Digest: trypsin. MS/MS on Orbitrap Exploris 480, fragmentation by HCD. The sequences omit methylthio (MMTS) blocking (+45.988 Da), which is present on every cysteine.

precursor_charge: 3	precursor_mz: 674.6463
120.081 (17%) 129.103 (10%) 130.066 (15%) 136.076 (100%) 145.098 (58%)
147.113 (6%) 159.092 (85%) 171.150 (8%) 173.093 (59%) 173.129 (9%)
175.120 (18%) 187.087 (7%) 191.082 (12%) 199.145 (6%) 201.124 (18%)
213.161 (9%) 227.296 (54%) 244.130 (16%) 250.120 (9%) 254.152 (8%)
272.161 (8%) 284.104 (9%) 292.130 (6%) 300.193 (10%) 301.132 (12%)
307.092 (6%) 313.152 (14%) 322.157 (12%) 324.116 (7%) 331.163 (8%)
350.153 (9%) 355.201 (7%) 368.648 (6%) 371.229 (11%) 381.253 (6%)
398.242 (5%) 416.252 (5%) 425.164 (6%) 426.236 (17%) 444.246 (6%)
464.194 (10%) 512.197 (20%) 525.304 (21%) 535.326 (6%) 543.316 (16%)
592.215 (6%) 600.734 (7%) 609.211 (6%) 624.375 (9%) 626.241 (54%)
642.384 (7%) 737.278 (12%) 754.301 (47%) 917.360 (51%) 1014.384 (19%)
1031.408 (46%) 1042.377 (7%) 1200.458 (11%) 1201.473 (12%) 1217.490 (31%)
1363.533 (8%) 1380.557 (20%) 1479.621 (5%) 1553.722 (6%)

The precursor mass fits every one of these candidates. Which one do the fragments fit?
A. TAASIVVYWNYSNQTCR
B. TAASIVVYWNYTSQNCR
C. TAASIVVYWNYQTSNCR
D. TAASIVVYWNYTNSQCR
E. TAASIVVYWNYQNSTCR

Chosen: E (TAASIVVYWNYQNSTCR). Matched fragment ions of the b and y series: 15 for A, 14 for B, 15 for C, 14 for D and 17 for E.

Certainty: almost certain, 99%
Fragment matches:
mz,ion
136.076,imm Y
145.098,a2
159.092,imm W
171.150,internal VV-CO
173.093,b2
173.129,internal SI-CO
175.120,y1
199.145,internal VV
201.124,internal SI
213.161,internal IV
244.130,b3
254.152,internal ASI-H2O
272.161,internal ASI
292.130,internal YQ
300.193,internal SIV
301.132,internal WN
307.092,y2-NH3
313.152,b4-H2O
322.157,internal YW-CO
324.116,y2
331.163,b4
350.153,internal YW
368.648,y6-H2O++
371.229,internal ASIV
416.252,a5
425.164,y3
426.236,b5-H2O
444.246,b5
464.194,internal YWN
512.197,y4
525.304,b6-H2O
543.316,b6
600.734,y9-NH3++
609.211,y5-NH3
624.375,b7-H2O
626.241,y5
642.384,b7
737.278,y6-NH3
754.301,y6
917.360,y7
1014.384,y8-NH3
1031.408,y8
1200.458,y9-NH3
1217.490,y9
1363.533,y10-NH3
1380.557,y10
1479.621,y11